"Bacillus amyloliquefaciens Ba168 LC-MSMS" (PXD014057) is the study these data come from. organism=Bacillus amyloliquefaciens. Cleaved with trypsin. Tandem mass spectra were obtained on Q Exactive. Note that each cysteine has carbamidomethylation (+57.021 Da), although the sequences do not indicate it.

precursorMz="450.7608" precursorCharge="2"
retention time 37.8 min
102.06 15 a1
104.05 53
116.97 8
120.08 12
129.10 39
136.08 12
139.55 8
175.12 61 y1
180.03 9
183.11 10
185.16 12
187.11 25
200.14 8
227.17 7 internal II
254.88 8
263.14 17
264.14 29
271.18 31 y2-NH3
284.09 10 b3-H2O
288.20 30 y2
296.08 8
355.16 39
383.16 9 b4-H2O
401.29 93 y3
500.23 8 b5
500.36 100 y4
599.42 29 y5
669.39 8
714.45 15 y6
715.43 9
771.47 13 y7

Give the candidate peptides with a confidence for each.
EGDVVIIR, very high, 99%

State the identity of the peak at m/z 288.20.
At m/z 288.20 the ion is y2, which denotes the last 2 residues (IR), charge 1+.